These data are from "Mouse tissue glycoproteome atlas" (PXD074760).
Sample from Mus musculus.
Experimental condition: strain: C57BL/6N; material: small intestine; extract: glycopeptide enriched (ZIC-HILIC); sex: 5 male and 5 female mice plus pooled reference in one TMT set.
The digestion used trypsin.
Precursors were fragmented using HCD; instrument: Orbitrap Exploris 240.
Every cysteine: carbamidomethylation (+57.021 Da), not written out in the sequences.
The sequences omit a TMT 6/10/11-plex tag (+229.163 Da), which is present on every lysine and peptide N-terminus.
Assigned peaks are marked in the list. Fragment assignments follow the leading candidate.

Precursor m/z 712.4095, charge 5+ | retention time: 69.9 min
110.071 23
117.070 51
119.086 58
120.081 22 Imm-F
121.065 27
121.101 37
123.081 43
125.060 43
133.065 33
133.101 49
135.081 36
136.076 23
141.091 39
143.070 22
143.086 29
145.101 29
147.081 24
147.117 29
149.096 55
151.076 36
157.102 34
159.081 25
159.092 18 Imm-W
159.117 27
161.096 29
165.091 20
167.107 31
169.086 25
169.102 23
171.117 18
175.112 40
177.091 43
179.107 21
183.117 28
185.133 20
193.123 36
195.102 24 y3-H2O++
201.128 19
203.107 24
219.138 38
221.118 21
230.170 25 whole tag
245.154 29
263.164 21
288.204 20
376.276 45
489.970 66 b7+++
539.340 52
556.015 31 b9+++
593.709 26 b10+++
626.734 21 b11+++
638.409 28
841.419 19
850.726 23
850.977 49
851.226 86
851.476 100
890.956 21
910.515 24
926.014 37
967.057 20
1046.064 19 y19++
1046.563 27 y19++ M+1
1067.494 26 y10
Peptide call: GFFKKGDVVIVLTGWRPGSGFTNTMR [60%] or another sequence or form [40%]
Precursor neutral mass: 3557.011 Da